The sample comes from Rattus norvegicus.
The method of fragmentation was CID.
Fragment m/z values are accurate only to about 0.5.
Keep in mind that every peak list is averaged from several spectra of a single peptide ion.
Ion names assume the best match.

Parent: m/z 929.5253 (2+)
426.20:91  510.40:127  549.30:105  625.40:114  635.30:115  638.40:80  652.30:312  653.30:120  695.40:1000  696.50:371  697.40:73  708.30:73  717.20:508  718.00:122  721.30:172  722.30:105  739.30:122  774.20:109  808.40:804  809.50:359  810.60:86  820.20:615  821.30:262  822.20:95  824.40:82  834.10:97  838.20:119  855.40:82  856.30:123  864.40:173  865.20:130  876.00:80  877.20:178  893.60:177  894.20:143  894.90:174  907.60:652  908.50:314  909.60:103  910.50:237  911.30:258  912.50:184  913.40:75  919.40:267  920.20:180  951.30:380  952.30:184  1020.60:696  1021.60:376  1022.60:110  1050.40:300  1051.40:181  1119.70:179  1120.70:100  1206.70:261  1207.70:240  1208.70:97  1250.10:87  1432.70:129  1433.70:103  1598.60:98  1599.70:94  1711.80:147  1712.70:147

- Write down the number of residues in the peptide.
  17 residues long.

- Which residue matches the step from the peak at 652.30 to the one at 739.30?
  That is a gap of 87.00, so it matches serine (S) (residue mass 87.03).

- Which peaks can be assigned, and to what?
  y(4) = 510.40, y(5) +Q = 638.40, y(6) +G = 695.40, y(7) +I = 808.40, y(8) +V = 907.60, y(9) +L = 1020.60, y(10) +V = 1119.70, y(11) +S = 1206.70, y(13) +PE = 1432.70, y(13)^2+ = 717.20, y(14)^2+ +N = 774.20, y(15)^2+ +T = 824.40, b(4) = 426.20, b(6) +PE = 652.30, b(7) +S = 739.30, b(8) +V = 838.20, b(9) +L = 951.30, b(10) +V = 1050.40, b(16) = 1711.80, b(6)-NH3 = 635.30, b(7)-H2O = 721.30, b(8)-H2O = 820.20, b(6) 13C = 653.30, y(6) 13C = 696.50, y(7) 13C = 809.50, y(8) 13C = 908.50, b(9) 13C = 952.30, y(9) 13C = 1021.60, b(10) 13C = 1051.40, y(10) 13C = 1120.70, y(11) 13C = 1207.70, y(13) 13C = 1433.70, b(16) 13C = 1712.70

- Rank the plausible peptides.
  {"Q(pyro)VTNPESVLVIGQHILK": "99%"}

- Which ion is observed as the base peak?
  That's y(6) at m/z 695.40, in other words the last 6 residues (GQHILK), charge 1+.